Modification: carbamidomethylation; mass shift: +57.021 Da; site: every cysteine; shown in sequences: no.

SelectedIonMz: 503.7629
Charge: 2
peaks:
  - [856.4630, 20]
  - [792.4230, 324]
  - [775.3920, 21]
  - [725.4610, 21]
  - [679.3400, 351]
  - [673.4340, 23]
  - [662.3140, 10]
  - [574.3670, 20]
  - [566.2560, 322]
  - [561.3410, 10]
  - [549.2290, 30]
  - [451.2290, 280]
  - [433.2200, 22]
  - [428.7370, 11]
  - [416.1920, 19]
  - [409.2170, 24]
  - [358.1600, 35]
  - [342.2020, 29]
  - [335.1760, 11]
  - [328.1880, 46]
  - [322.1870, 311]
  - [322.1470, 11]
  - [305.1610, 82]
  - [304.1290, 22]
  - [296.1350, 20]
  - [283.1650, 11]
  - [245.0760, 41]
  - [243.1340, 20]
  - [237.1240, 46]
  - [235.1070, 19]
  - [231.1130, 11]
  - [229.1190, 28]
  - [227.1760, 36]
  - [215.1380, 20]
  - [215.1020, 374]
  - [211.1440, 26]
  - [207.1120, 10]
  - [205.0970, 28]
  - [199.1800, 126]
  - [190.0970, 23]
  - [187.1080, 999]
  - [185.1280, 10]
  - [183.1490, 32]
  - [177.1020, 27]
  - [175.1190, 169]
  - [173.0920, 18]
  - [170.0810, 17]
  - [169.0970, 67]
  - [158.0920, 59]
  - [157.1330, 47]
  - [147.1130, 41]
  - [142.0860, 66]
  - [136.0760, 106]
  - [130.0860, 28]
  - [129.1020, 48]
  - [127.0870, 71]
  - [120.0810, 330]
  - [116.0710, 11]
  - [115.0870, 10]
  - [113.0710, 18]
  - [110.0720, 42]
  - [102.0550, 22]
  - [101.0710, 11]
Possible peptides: {"DVLLDEFR": "99%"}
PTMs: none
Molecular formula: C45H71N11O15
Intensity explained: 79%
Backbone bonds with an ion: 6 of 7
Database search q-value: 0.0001
From protein: ATP-dependent RNA helicase dbp-5 (dbp-5, Q8X0X2)
Organism: Neurospora crassa
Neutral mass: 1005.511 Da
Fragment matches: a2+ = 187.1080 | b2+ = 215.1020 | y5+ = 679.3400 | Imm-F = 120.0810 | y6+ = 792.4230 | y4+ = 566.2560 | y2+ = 322.1870 | y3+ = 451.2290 | y1+ = 175.1190 | int(LL-CO) = 199.1800 | y2-NH3+ = 305.1610 | y1-NH3+ = 158.0920 | b3+ = 328.1880 | int(DE) = 245.0760 | int(LL) = 227.1760 | int(LDE) = 358.1600 | y4-NH3+ = 549.2290 | int(LLD) = 342.2020 | int(LD) = 229.1190 | Imm-E = 102.0550 | y3-H2O+ = 433.2200 | y6-NH3+ = 775.3920 | y5-NH3+ = 662.3140

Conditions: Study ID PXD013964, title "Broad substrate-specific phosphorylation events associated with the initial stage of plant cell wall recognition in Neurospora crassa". In terms of species, the sample is from Neurospora crassa. Sample conditions: strain: FGSC 2489; genotype: wild type; medium: Vogel's salts, pre-grown on 2% sucrose; treatment: glucomannodextrins; dose: 2 mM; time: 2 minute. The protease here was trypsin. The mass spectrometer was Q Exactive.